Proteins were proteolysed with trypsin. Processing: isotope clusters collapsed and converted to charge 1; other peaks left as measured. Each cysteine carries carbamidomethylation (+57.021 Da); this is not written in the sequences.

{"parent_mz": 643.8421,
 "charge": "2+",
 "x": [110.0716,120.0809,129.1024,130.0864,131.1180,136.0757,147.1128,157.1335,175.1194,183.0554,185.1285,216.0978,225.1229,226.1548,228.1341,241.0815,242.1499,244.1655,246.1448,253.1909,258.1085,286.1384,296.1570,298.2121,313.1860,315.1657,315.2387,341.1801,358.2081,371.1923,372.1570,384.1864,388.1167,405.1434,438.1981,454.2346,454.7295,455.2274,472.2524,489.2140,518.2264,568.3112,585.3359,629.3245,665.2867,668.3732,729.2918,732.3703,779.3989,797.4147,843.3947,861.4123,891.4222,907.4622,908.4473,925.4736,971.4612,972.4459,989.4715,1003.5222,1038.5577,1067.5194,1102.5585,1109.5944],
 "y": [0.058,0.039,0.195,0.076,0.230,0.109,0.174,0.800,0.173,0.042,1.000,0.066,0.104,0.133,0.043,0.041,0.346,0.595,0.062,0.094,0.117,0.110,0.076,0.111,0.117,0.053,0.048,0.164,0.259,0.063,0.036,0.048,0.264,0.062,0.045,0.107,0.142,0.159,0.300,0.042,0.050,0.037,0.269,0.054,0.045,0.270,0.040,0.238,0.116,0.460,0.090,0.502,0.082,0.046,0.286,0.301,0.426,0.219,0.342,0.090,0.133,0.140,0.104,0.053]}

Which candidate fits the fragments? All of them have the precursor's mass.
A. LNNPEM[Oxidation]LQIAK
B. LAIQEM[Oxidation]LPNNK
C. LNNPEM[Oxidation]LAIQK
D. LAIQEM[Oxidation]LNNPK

Answer: D, LAIQEM[Oxidation]LNNPK. In terms of matched b and y ions, the counts are 2 for A, 9 for B, 2 for C and 11 for D.

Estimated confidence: 99%
Fragment matches: 129.10 y1-H2O, 130.09 y1-NH3, 147.11 y1, 157.13 a2, 185.13 b2, 226.15 y2-H2O, 228.13 int LN, 242.15 int IQ, 244.17 y2, 258.11 int QE, 298.21 b3, 313.19 int AIQ, 341.18 y3-NH3, 358.21 y3, 371.19 int IQE, 405.14 int QEM[Oxidation], 455.23 y4-NH3, 472.25 y4, 489.21 int M[Oxidation]LNN, 518.23 int IQEM[Oxidation], 568.31 y5-NH3, 585.34 y5, 668.37 y6-CH4SO, 732.37 y6, 797.41 b7-H2O, 843.39 y7-H2O, 861.41 y7, 925.47 y8-CH4SO, 971.46 y8-H2O, 972.45 y8-NH3, 989.47 y8, 1038.56 y9-CH4SO, 1102.56 y9, 1109.59 y10-CH4SO